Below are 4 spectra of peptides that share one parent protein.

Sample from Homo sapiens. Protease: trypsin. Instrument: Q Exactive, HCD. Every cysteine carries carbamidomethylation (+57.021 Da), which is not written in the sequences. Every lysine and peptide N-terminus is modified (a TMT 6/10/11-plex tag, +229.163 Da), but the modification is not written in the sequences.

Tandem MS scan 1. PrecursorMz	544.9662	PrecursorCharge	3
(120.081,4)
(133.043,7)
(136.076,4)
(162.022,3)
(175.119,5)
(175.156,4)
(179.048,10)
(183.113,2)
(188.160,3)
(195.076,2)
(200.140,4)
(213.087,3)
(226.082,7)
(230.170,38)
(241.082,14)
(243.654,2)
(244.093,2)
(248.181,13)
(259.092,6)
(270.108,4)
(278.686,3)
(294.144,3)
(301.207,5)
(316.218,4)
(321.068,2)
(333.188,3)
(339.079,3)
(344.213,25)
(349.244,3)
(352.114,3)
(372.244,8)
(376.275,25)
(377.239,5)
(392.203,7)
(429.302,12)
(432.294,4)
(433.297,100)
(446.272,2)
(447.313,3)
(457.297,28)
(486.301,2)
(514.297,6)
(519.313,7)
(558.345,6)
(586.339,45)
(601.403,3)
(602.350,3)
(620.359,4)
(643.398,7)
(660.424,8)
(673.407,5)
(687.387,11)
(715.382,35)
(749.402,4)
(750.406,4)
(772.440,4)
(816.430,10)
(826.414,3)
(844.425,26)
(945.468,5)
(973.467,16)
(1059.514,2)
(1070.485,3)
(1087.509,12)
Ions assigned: 376.275: y1, 433.297: y2, 660.424: y4, 344.213: b1, 457.297: b2, 586.339: b3, 715.382: b4, 844.425: b5, 973.467: b6, 1087.509: b7, 643.398: y4-17, 772.440: y5-17, 826.414: b5-18, 1070.485: b7-17, 316.218: a1, 429.302: a2, 558.345: a3, 687.387: a4, 816.430: a5, 945.468: a6, 1059.514: a7, 226.082: internal EN-18, 241.082: internal EE-18, 244.093: internal EN, 259.092: internal EE, 230.170: whole tag
Best match: NLEEEENLGK
Estimated confidence: secure, 99%

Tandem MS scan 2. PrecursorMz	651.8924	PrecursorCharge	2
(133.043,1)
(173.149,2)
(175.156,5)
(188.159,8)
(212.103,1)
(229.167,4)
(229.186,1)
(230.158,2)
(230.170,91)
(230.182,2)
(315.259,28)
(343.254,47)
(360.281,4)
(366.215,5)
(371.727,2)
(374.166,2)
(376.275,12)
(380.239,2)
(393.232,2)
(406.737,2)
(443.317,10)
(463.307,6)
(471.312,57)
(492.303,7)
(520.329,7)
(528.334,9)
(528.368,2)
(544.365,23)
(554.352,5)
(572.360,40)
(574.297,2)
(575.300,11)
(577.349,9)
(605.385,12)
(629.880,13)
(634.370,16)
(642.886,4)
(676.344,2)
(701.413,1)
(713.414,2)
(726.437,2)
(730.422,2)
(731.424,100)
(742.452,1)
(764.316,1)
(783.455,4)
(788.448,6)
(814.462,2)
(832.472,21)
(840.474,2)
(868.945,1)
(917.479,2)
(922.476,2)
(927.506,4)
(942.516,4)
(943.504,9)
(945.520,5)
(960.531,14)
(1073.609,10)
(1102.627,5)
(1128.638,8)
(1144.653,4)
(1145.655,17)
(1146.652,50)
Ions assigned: 376.275: y1, 463.307: y2, 520.329: y3, 577.349: y4, 634.370: y5, 731.424: y6, 366.215: y6^2+, 832.472: y7, 960.531: y8, 343.254: b1, 471.312: b2, 572.360: b3, 726.437: b5, 783.455: b6, 840.474: b7, 927.506: b8, 713.414: y6-18, 814.462: y7-18, 942.516: y8-18, 943.504: y8-17, 554.352: b3-18, 315.259: a1, 443.317: a2, 544.365: a3, 642.886: precursor-18^2+, 212.103: internal PGG, 230.170: whole tag
Best match: LQTPGGGSK
Estimated confidence: secure, 99%

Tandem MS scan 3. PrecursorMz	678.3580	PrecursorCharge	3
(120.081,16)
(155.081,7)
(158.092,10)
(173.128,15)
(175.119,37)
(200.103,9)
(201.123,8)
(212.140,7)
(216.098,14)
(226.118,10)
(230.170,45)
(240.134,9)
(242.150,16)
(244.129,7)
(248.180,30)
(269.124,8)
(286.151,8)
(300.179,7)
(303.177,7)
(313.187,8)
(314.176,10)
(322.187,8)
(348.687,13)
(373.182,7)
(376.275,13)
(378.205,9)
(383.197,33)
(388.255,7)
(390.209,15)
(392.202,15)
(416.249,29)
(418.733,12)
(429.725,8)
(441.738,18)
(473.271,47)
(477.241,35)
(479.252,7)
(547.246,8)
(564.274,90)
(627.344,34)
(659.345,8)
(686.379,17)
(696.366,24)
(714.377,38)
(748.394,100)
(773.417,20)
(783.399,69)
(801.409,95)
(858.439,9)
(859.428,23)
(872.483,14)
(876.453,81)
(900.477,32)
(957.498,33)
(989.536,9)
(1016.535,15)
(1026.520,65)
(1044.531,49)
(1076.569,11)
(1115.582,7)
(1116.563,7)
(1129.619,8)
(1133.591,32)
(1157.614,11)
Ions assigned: 175.119: y1, 303.177: y2, 390.209: y3, 477.241: y4, 564.274: y5, 748.394: y7, 876.453: y8, 989.536: y9, 1076.569: y10, 1133.591: y11, 416.249: b1, 473.271: b2, 627.344: b4, 714.377: b5, 801.409: b6, 900.477: b7, 957.498: b8, 1044.531: b9, 1157.614: b10, 158.092: y1-17, 286.151: y2-17, 373.182: y3-17, 547.246: y5-17, 659.345: y6-18, 858.439: y8-18, 859.428: y8-17, 429.725: y8-18^2+, 1115.582: y11-18, 1116.563: y11-17, 696.366: b5-18, 783.399: b6-18, 1026.520: b9-18, 388.255: a1, 686.379: a5, 773.417: a6, 872.483: a7, 1016.535: a9, 1129.619: a10, 155.081: internal GP, 173.128: internal SL-28, 200.103: internal QA, 201.123: internal SL, 216.098: internal SQ, 226.118: internal SVG-18, 242.150: internal LQ, 244.129: internal SVG, 313.187: internal LQA, 230.170: whole tag
Best match: WGPGSSVGSLQALSSSQR
Estimated confidence: secure, 99%

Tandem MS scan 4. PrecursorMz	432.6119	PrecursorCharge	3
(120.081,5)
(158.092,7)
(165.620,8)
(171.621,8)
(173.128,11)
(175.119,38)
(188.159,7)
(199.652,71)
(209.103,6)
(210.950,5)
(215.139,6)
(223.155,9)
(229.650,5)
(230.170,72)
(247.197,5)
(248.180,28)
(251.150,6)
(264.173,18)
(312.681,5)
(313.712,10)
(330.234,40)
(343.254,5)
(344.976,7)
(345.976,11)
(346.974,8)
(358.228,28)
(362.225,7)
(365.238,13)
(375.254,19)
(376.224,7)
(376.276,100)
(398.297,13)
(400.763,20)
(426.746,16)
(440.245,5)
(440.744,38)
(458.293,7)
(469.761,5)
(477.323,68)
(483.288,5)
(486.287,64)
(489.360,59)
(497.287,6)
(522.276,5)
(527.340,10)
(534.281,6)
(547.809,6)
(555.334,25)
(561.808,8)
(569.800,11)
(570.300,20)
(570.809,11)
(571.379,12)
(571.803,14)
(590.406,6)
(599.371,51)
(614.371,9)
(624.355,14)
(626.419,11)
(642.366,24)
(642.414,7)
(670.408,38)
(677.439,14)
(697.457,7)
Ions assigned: 376.276: y1, 489.360: y2, 626.419: y3, 313.712: y3^2+, 697.457: y4, 358.228: b1, 486.287: b2, 599.371: b3, 670.408: b4, 330.234: a1, 458.293: a2, 571.379: a3, 642.414: a4, 230.170: whole tag
Best match: QQLAHLK
Estimated confidence: secure, 99%

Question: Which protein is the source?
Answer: Nestin (NES, P48681).